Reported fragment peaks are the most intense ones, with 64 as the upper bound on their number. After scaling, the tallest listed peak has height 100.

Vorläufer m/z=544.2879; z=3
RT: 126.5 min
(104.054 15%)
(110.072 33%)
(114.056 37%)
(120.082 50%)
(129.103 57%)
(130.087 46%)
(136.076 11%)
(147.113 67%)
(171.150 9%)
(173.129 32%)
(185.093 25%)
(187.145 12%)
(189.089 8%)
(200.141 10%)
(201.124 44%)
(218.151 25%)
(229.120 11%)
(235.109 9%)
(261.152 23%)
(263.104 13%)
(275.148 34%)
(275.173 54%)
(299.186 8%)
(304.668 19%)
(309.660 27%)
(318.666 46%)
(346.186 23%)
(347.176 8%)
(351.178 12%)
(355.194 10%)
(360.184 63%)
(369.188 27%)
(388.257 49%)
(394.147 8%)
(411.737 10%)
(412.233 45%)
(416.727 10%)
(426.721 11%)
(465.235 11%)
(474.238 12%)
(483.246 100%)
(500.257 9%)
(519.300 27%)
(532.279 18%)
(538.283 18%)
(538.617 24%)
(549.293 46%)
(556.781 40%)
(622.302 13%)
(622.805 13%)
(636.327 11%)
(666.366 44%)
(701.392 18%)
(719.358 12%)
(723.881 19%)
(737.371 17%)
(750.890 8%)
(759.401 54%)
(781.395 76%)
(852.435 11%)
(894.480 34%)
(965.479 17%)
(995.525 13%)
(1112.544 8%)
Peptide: (+42.01)-AAARHSTLDFMLGAK, probability 99%
Formula: C71H115N21O21S
Calculated monoisotopic mass: 1629.8297 Da
Precursor mass error: +7.4 ppm
Protein: Spermine synthase (SMS, P52788)
Location: 2-16
Protein's organism: Homo sapiens
Measured neutral mass: 1629.842 Da
Order not shown by the fragments: A3-R4
Annotated peaks: 147.113 y1, 218.151 y2, 275.173 y3, 388.257 y4, 519.300 y5, 666.366 y6, 781.395 y7, 894.480 y8, 995.525 y9, 723.881 y13++, 759.401 y14++, 114.056 b1, 185.093 b2, 412.233 b4, 549.293 b5, 275.148 b5++, 636.327 b6, 318.666 b6++, 737.371 b7, 369.188 b7++, 965.479 b9, 483.246 b9++, 1112.544 b10, 556.781 b10++, 622.302 b11++, 129.103 y1-H2O, 130.087 y1-NH3, 200.141 y2-H2O, 201.124 y2-NH3, 750.890 y14-NH3++, 309.660 b6-H2O++, 719.358 b7-H2O, 360.184 b7-H2O++, 416.727 b8-H2O++, 474.238 b9-H2O++, 538.283 precursor-H2O+++, 538.617 precursor-NH3+++, 189.089 internal ST, 229.120 internal LD, 235.109 internal DF-CO, 263.104 internal DF, 299.186 internal AAR, 394.147 internal DFM, 104.054 immonium M, 110.072 immonium H, 120.082 immonium F, 622.805 b11++ isotope

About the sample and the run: The sample originates from Homo sapiens. Recorded for this sample: method: Q Exactive, LC-MS/MS. Proteolysis: trypsin. Fragment ions were generated by HCD.